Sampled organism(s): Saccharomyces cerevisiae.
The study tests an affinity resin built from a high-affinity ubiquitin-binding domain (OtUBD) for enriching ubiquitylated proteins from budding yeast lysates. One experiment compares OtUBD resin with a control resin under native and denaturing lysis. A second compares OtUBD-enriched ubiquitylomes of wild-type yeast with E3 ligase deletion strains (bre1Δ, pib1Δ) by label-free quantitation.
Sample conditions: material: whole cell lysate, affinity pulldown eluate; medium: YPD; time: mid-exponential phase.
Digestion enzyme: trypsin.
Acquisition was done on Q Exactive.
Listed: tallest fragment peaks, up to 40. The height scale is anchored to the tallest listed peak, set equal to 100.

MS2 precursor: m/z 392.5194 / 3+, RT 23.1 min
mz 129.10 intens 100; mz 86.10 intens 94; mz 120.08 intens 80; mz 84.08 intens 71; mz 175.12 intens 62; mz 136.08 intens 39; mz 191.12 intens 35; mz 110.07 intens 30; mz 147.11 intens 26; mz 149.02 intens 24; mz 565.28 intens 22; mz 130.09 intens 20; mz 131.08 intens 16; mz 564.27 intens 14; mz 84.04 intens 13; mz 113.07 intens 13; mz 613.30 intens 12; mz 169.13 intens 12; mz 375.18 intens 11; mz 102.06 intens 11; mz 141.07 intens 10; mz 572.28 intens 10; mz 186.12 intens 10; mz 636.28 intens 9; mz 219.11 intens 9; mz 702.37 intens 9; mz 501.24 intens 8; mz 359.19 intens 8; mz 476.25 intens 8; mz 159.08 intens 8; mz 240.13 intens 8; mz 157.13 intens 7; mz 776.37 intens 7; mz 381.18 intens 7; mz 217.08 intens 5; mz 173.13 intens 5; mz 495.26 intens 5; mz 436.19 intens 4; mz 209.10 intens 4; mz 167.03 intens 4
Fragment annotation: 147.11 = y1 +K | 495.26 = y5 | 381.18 = y7++ +HE | 159.08 = b2 +GT | 129.10 = y1-H2O | 130.09 = y1-NH3 | 141.07 = b2-H2O | 131.08 = a2 | 84.04 = Imm-E-H2O | 84.08 = Imm-K-NH3 | 102.06 = Imm-E | 110.07 = Imm-H | 136.08 = Imm-Y
Possible identities:
- GTNAAHEAGGYK	probable
PTMs: none
Formula: C49H74N16O18
Calculated mass: 1174.5367 Da
Precursor mass error: -0.3 ppm
Backbone bonds with an ion: 4 of 11
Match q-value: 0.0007
Source protein: Serine/threonine-protein kinase STE20 (STE20, Q03497)
Precursor neutral mass: 1174.536 Da
Order not fixed by the main ion series: G1-T2, N3-A5, H6-E7, A8-Y11